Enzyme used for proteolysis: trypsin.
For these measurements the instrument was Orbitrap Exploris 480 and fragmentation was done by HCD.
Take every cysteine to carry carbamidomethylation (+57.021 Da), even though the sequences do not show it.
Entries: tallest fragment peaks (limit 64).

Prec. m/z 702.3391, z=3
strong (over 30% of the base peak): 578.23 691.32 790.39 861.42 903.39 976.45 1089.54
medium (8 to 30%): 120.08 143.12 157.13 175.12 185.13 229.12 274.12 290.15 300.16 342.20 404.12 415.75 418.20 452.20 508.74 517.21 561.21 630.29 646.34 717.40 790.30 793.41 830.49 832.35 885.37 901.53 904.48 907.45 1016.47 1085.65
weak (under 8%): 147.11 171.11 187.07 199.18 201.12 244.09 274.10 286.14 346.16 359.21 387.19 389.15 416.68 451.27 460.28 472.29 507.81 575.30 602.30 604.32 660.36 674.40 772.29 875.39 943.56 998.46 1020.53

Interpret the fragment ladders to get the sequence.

Converting the precursor at m/z 702.3391 (3+) to neutral mass gives 2103.995 Da.

Series: y; read from: C-terminus; start: water plus a proton (19.018):
y1 175.12: +156.10 = R
y2 290.15: +115.03 = D
y3 418.20: +128.05 = Q
y4 578.23: +160.03 = C(+57.02)
y5 691.32: +113.09 = L/I
y6 790.39: +99.07 = V
y7 861.42: +71.03 = A
y8 976.45: +115.03 = D
y9 1089.54: +113.09 = L/I
Whole peptide (MH+) minus the last y ion: 1015.46 = a gap of unknown composition

b series, reading in from the N-terminus, initial value a proton (1.007):
b2 274.12: +273.11 = a gap, perhaps C(+57.02) + L/I, or S + W
b3 389.15: +115.03 = D
b4 517.21: +128.06 = Q
b5 630.29: +113.08 = L/I
b7 832.35: +202.06 = a gap, perhaps A + M, or D + S
b8 903.39: +71.04 = A
b9 1016.47: +113.08 = L/I

Partial sequence: [gap 273.11]DQL[gap 202.06]ALLDAVLCQDR. Each L may be isoleucine.

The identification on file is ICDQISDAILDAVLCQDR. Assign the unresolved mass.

Gap 273.11 -> IC[+57.0215] (273.115)
Gap 202.06 -> SD (202.059)
The peptide's calculated mass is 2103.993 Da.

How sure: very strong
Annotated peaks:
* 143.12 = int(AV-CO)
* 157.13 = int(AI-CO)
* 171.11 = int(AV)
* 175.12 = y1
* 185.13 = int(AI)
* 187.07 = int(DA)
* 201.12 = int(IS)
* 229.12 = int(LD)
* 244.09 = int(DQ)
* 274.10 = int(SDA)
* 274.12 = b2
* 286.14 = int(DAV)
* 290.15 = y2
* 300.16 = int(DAI)
* 342.20 = int(ILD)
* 346.16 = y5++
* 387.19 = y6-NH3++
* 389.15 = b3
* 404.12 = int(CDQ)
* 418.20 = y3
* 517.21 = b4
* 561.21 = y4-NH3
* 578.23 = y4
* 602.30 = a5
* 630.29 = b5
* 691.32 = y5
* 790.39 = y6
* 832.35 = b7
* 861.42 = y7
* 875.39 = a8
* 885.37 = b8-H2O
* 903.39 = b8
* 976.45 = y8
* 998.46 = b9-H2O
* 1016.47 = b9
* 1089.54 = y9
Likely co-fragmented peptide: IPAHQVAILAALNFADELAK (3+), giving y1 147.11, y4 460.28, y5 575.30, y6 646.34, b7 717.40, y7 793.41, b8 830.49, y8 907.45, y9 1020.53, b11 1085.65